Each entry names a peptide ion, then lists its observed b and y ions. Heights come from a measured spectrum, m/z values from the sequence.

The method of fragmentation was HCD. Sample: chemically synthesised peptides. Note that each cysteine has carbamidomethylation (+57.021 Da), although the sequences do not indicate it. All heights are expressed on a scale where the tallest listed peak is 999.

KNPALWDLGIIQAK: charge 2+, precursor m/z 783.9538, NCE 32
147.113 [146] <y1>
218.150 [268] <y2>
243.145 [414] <b2>
340.198 [37] <b3>
346.208 [292] <y3>
411.235 [122] <b4>
459.293 [402] <y4>
498.269 [12] <b9²⁺>
524.319 [183] <b5>
572.377 [85] <y5>
629.398 [402] <y6>
662.885 [341] <y12²⁺>
710.398 [85] <b6>
719.906 [37] <y13²⁺>
742.482 [512] <y7>
825.425 [98] <b7>
857.509 [573] <y8>
938.509 [73] <b8>
995.531 [171] <b9>
1043.588 [926] <y9>
1108.615 [280] <b10>
1156.672 [451] <y10>
1221.699 [98] <b11>
1227.710 [171] <y11>
1324.762 [999] <y12>
1349.758 [24] <b12>
1438.805 [98] <y13>

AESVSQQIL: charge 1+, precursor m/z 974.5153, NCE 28
288.119 [380] <b3>
387.187 [360] <b4>
501.303 [280] <y4>
602.278 [370] <b6>
730.337 [999] <b7>
843.421 [589] <b8>

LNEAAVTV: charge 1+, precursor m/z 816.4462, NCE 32
219.134 [396] <y2>
228.134 [896] <b2>
318.202 [52] <y3>
357.177 [999] <b3>
428.214 [775] <b4>
499.251 [879] <b5>
598.320 [293] <b6>
699.367 [103] <b7>

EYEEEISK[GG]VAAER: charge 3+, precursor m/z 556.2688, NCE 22
175.119 [40] <y1>
223.622 [60] <y4²⁺>
273.156 [50] <y5²⁺>
293.113 [60] <b2>
304.162 [70] <y2>
375.199 [490] <y3>
394.225 [210] <y6²⁺>
422.156 [20] <b3>
437.741 [370] <y7²⁺>
446.236 [999] <y4>
494.283 [170] <y8²⁺>
545.304 [430] <y5>
551.198 [10] <b4>
558.804 [140] <y9²⁺>
623.325 [200] <y10²⁺>
646.804 [10] <b10²⁺>
680.241 [30] <b5>
687.847 [280] <y11²⁺>
769.378 [30] <y12²⁺>
787.442 [20] <y6>
793.325 [40] <b6>
874.474 [50] <y7>
880.357 [10] <b7>
987.558 [10] <y8>
1122.495 [10] <b8>

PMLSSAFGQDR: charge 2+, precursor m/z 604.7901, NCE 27
175.119 [90] <y1>
229.101 [789] <b2>
290.146 [10] <y2>
342.185 [300] <b3>
418.204 [10] <y3>
429.217 [120] <b4>
475.226 [140] <y4>
490.743 [10] <y9²⁺>
516.249 [10] <b5>
556.264 [10] <y10²⁺>
587.286 [70] <b6>
622.294 [240] <y5>
693.331 [220] <y6>
734.354 [20] <b7>
780.363 [330] <y7>
867.396 [869] <y8>
980.480 [999] <y9>
1034.461 [30] <b10>
1111.520 [280] <y10>

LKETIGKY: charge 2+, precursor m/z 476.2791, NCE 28
182.081 [200] <y1>
242.186 [320] <b2>
310.176 [80] <y2>
367.198 [220] <y3>
371.229 [140] <b3>
385.742 [100] <b7²⁺>
419.737 [470] <y7²⁺>
472.277 [70] <b4>
480.282 [100] <y4>
581.329 [260] <y5>
585.361 [100] <b5>
642.382 [80] <b6>
710.372 [999] <y6>
770.477 [130] <b7>
838.467 [180] <y7>